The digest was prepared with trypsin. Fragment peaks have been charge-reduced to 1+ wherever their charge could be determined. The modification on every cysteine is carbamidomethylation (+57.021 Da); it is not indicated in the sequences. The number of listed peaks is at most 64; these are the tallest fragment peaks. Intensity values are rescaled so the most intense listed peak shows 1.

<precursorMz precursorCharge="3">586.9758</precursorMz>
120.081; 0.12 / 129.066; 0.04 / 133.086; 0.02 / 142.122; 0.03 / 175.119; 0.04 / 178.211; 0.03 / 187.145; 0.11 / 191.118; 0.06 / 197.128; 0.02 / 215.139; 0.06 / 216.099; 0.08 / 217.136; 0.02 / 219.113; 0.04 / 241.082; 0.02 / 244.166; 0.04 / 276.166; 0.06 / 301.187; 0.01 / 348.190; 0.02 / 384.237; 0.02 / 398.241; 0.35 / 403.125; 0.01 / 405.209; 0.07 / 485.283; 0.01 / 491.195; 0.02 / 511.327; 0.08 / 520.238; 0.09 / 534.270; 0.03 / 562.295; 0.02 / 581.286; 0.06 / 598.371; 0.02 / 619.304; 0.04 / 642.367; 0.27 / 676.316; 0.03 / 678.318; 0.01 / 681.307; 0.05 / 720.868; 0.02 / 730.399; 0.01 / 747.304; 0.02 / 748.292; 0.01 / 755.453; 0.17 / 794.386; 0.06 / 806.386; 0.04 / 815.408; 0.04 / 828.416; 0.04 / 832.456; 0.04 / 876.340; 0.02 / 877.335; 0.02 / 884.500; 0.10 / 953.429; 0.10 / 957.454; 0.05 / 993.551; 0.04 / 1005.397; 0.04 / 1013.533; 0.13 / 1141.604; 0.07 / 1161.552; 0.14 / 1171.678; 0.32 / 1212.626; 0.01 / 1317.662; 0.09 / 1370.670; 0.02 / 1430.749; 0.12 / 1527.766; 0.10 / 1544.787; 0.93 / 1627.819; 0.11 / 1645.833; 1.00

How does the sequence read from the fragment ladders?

Precursor m/z 586.9758, charge 3+, neutral mass 1757.906 Da.

The y ions, taken from the C-terminus, build up from water plus a proton (19.018):
y1 175.119: +156.101 = R
y2 276.166: +101.047 = T
y3 405.209: +129.043 = E
y4 520.238: +115.029 = D
y5 619.304: +99.066 = V
y 1161.552: +542.248 = a gap of unknown composition
y 1317.662: +156.110 = R
y 1430.749: +113.087 = L/I
y 1544.787: +114.038 = N
y 1645.833: +101.046 = T
What is left from the last y ion to MH+: 113.08 = L/I

b series from the N-terminal end, starting value H+ (1.007):
b2 215.139: +214.132 = a gap consistent with L/I + T
b 598.371: +383.232 = a gap of unknown composition
b 993.551: +395.180 = a gap of unknown composition

b 993.551 plus y 619.304 differs from the neutral mass plus two protons by 147.07 = F

Together the steps give LTNLR[gap 395.180]FVDETR, with each open stretch written as its mass. Leu and Ile weigh the same, so both are written L.

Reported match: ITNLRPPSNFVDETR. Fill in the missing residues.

395.180 Da is PPSN, whose residues add up to 395.180.
The peptide's calculated mass is 1757.906 Da.

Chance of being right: 0.99
Labelled peaks: y1 at 175.119; y2 at 276.166; y3 at 405.209; y4 at 520.238; y5 at 619.304; y10 at 1161.552; y10++ at 581.286; y11 at 1317.662; y12 at 1430.749; y13 at 1544.787; y14 at 1645.833; b2 at 215.139; b5 at 598.371; b9 at 993.551; y13-NH3 at 1527.766; y14-H2O at 1627.819; b2-H2O at 197.128; b10-NH3++ at 562.295; a2 at 187.145; a3 at 301.187; internal TN at 216.099; internal NLR at 384.237; internal TNLR at 485.283; imm(F) at 120.081